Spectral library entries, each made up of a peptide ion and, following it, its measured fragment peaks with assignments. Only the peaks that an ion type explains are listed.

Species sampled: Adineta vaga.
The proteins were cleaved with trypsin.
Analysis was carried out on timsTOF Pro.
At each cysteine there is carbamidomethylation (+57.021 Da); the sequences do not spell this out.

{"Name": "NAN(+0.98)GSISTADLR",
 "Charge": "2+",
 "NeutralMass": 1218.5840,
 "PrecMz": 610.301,
 "peakList": [[244.09, 3, "internal AN(+0.98)G"], [288.20, 16, "y2"], [341.11, 5, "b4-NH3"], [403.23, 11, "y3"], [427.16, 5, "b5-H2O"], [428.14, 5, "b5-NH3"], [445.17, 8, "b5"], [474.27, 5, "y4"], [575.32, 23, "y5"], [601.29, 7, "prec-H2O++"], [644.34, 6, "y6-H2O"], [662.35, 100, "y6"], [757.42, 5, "y7-H2O"], [775.43, 37, "y7"], [862.46, 21, "y8"], [919.48, 51, "y9"], [1016.49, 4, "y10-H2O"], [1017.49, 8, "y10-NH3"], [1034.51, 76, "y10"], [1105.55, 3, "y11"]]}
Confidence: confident